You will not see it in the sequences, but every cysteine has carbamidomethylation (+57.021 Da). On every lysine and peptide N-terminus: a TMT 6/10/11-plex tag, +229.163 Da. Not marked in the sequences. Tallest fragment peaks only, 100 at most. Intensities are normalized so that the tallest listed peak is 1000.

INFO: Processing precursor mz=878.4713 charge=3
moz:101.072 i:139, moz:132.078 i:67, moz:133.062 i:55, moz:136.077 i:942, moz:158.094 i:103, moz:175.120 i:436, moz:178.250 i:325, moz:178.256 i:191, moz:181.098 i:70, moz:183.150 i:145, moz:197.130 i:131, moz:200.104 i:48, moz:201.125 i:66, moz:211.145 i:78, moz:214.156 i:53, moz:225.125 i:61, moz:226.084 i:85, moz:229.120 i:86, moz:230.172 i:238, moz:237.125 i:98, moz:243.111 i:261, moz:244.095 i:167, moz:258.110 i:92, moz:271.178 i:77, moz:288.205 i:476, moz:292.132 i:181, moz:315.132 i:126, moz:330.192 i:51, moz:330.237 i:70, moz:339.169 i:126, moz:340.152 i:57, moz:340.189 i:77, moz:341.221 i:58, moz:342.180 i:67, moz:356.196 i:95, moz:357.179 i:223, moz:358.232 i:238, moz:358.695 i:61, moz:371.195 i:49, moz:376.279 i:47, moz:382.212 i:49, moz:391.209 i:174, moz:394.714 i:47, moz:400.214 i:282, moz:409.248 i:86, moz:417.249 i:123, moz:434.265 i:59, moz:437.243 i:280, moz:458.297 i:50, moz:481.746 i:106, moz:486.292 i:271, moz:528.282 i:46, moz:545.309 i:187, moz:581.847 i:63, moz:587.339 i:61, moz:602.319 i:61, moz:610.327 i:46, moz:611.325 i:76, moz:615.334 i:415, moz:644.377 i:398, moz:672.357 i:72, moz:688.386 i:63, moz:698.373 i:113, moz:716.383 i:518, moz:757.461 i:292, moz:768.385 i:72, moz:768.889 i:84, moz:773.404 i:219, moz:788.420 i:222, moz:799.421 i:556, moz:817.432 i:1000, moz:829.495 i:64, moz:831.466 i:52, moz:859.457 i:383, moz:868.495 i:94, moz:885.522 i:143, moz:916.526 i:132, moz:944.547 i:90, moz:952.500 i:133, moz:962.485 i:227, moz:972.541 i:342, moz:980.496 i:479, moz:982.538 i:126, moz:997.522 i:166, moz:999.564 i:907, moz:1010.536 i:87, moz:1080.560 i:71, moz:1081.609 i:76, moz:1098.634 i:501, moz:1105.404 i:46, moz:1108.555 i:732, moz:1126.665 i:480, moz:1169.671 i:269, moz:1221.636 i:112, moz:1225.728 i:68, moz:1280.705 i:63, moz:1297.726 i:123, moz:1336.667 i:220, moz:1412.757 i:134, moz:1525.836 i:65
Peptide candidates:
  QQETTYQLDQAVNQIVQELR, probability 0.99
Mods: only the fixed ones
Formula: C110[13C]4H186N31[15N]O39
Calculated mass: 2632.3659 Da
Precursor mass error: +9.9 ppm
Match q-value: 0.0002
From protein: Chromosome partition protein Smc (smc, Q24U48)
Identified fragments:
175.120  y1+
288.205  y2+
417.249  y3+
545.309  y4+
644.377  y5+
757.461  y6+
885.522  y7+
999.564  y8+
1098.634  y9+
1169.671  y10+
1297.726  y11+
1412.757  y12+
1525.836  y13+
358.232  b1+
486.292  b2+
615.334  b3+
716.383  b4+
817.432  b5+
980.496  b6+
1108.555  b7+
1221.636  b8+
1336.667  b9+
158.094  y1-NH3+
271.178  y2-NH3+
528.282  y4-NH3+
868.495  y7-NH3+
982.538  y8-NH3+
1081.609  y9-NH3+
1280.705  y11-NH3+
698.373  b4-H2O+
799.421  b5-H2O+
962.485  b6-H2O+
330.237  a1+
458.297  a2+
587.339  a3+
688.386  a4+
952.500  a6+
1080.560  a7+
200.104  internal QA
201.125  internal LD-CO
229.120  internal LD
243.111  internal NQ
244.095  internal DQ
258.110  internal QE
292.132  internal YQ
315.132  internal DQA
341.221  internal QIV
342.180  internal VNQ
356.196  internal NQI
357.179  internal QLD
371.195  internal QEL
101.072  imm. Q
136.077  imm. Y
230.172  tag ion

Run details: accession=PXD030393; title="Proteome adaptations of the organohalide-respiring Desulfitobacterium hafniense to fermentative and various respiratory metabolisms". This one is from Desulfitobacterium hafniense DCB-2. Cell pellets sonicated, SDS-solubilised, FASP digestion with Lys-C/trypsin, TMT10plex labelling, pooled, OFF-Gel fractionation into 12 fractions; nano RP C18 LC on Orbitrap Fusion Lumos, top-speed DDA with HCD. The sample: strain: DCB-2; material: cells; extract: OFF-Gel peptide fraction; fraction: 01. Protease: trypsin. Acquisition details: instrument Orbitrap Fusion Lumos, fragmentation HCD.